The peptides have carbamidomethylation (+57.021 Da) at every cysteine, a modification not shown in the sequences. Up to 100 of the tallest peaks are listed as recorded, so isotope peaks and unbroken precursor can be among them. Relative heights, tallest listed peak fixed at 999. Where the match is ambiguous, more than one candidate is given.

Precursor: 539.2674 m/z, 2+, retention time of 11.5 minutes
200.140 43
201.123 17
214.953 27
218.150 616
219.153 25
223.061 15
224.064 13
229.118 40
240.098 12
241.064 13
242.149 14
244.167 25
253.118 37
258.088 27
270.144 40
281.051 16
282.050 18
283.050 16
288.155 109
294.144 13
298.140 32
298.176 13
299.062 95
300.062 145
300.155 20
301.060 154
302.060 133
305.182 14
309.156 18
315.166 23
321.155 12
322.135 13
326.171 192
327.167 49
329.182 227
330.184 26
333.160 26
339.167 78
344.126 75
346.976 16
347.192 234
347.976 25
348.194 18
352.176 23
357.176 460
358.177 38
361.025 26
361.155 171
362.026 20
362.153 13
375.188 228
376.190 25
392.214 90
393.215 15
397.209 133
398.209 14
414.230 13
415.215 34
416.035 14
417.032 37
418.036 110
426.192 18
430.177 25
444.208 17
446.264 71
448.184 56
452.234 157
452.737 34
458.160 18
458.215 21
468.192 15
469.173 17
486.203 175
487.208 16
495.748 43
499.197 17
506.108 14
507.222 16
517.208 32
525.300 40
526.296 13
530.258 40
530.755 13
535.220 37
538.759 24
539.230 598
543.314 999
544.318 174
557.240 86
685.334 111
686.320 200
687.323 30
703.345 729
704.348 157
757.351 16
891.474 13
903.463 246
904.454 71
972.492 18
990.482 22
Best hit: SSK(lac)CPVEAK (0.90)
Modifications: lactylation on K3 | Monoisotopic mass: 1076.5172 Da | Error: +2.8 ppm | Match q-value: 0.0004 | Source protein: PDZ domain-containing protein GIPC3 (GIPC3, Q8TF64) | Position in protein: 206-214 | Protein's organism: Homo sapiens | Neutral mass: 1076.520 Da | Stretches of unproven order: A8-K9
Labelled peaks: 200.140 y2-H2O; 201.123 y2-NH3; 218.150 y2; 219.153 y2 13C; 229.118 int VE; 270.144 int SK(lac)-H2O; 288.155 int SK(lac); 300.155 int VEA; 326.171 int PVE; 329.182 y3-H2O; 330.184 y3-H2O 13C; 333.160 int K(lac)C-CO; 347.192 y3; 348.194 y3 13C; 352.176 y6^2; 357.176 b3-H2O; 358.177 b3-H2O 13C; 361.155 int K(lac)C; 375.188 b3; 376.190 b3 13C; 397.209 int PVEA; 398.209 int PVEA 13C; 430.177 int SK(lac)C-H2O; 446.264 y4; 448.184 int SK(lac)C; 452.234 y7^2; 452.737 y7^2 13C; 486.203 int CPVE; 487.208 int CPVE 13C; 495.748 y8^2; 507.222 a4; 517.208 b4-H2O; 525.300 y5-H2O; 530.258 prec-H2O^2; 530.755 prec-H2O^2 13C; 535.220 b4; 543.314 y5; 544.318 y5 13C; 685.334 y6-H2O; 686.320 y6-NH3; 687.323 y6-NH3 13C; 703.345 y6; 704.348 y6 13C; 903.463 y7; 972.492 y8-H2O

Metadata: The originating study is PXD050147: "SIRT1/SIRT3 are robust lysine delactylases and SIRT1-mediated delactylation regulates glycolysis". The sample is from Homo sapiens. Enzyme used for proteolysis: trypsin. These are HCD spectra acquired on Q Exactive HF.